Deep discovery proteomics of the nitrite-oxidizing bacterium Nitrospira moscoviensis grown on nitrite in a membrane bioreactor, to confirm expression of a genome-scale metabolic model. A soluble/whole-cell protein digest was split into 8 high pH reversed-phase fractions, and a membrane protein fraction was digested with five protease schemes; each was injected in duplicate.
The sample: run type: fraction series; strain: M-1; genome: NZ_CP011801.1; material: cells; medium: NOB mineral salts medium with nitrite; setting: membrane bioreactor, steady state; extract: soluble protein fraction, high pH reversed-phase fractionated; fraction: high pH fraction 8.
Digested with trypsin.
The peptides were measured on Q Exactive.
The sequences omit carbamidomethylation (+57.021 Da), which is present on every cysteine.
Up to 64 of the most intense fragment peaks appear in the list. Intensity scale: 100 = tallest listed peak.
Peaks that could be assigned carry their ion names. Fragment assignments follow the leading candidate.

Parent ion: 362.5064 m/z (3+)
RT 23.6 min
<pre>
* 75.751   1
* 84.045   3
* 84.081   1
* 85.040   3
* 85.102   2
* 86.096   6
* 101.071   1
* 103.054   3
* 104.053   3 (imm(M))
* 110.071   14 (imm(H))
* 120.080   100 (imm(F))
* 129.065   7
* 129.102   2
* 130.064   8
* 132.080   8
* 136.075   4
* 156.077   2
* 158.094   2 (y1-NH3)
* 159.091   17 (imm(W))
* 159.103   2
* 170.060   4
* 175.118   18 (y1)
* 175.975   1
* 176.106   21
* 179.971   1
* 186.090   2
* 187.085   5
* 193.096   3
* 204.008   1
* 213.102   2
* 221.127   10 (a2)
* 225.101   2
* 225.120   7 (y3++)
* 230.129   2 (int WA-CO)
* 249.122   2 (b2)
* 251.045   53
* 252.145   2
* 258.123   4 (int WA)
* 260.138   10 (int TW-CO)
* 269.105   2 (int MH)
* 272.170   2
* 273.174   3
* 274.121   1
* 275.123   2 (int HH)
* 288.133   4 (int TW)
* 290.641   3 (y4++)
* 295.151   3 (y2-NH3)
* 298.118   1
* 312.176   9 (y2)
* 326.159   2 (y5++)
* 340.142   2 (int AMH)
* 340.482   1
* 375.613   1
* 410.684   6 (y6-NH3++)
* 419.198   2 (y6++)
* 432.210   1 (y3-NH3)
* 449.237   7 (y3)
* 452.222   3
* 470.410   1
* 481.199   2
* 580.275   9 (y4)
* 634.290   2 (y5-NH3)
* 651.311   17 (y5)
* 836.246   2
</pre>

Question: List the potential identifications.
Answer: {"FTWAMHHR": "firm"}

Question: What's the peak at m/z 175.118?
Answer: The peak at m/z 175.118 belongs to y1, i.e. the last residue (R), charge 1+.

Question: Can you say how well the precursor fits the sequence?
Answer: Taking 362.5081 as the calculated m/z, the error equals -4.7 ppm.